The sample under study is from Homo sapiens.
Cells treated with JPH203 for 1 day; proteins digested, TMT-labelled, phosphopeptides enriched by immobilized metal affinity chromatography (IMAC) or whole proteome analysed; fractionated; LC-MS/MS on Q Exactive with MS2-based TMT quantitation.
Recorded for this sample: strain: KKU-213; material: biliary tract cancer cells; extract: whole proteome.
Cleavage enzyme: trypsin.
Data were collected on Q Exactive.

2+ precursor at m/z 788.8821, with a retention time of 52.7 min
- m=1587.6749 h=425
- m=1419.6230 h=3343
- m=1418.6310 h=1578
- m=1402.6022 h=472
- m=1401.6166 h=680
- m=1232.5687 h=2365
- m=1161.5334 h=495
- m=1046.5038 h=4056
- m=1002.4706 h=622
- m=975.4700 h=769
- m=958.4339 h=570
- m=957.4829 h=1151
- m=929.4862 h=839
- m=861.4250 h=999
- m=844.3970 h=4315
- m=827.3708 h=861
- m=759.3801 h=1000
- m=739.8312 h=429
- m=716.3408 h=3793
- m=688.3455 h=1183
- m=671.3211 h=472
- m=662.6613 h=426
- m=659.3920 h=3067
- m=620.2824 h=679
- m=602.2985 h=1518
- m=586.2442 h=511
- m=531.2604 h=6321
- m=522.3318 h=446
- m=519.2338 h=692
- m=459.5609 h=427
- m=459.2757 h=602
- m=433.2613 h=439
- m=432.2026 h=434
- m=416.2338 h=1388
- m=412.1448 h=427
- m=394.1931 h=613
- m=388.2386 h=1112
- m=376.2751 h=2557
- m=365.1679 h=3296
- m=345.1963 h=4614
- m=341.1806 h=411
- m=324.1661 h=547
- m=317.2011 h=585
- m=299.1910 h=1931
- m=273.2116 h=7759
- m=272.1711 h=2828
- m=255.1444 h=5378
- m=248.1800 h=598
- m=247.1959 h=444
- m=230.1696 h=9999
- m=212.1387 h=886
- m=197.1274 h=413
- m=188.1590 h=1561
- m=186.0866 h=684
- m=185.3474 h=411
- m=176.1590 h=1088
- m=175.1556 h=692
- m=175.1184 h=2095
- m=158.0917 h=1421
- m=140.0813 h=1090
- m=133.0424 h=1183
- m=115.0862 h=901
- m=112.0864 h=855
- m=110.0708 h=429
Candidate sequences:
  (tmt)-DADANAGLTSC(cam)PR (very high, 99%)
Mods: a TMT 6/10/11-plex tag on the N-terminus and carbamidomethylation on C11
Elemental formula: C60[13C]4H106N19[15N]O24S
Error: -1.1 ppm
Share of listed intensity explained: 61%
Observed mass: 1575.750 Da
Order not shown by the fragments: A6-G7
Fragment ions:
* 175.1184 = y1
* 272.1711 = y2
* 432.2026 = y3
* 519.2338 = y4
* 620.2824 = y5
* 861.4250 = y8
* 975.4700 = y9
* 1046.5038 = y10
* 1161.5334 = y11
* 1232.5687 = y12
* 345.1963 = b1
* 416.2338 = b2
* 531.2604 = b3
* 602.2985 = b4
* 716.3408 = b5
* 844.3970 = b7
* 957.4829 = b8
* 158.0917 = y1-NH3
* 255.1444 = y2-NH3
* 958.4339 = y9-NH3
* 827.3708 = b7-NH3
* 317.2011 = a1
* 388.2386 = a2
* 688.3455 = a5
* 929.4862 = a8
* 186.0866 = int AN
* 112.0864 = imm(R-NH3)
* 133.0424 = imm(C(cam))
* 230.1696 = tag ion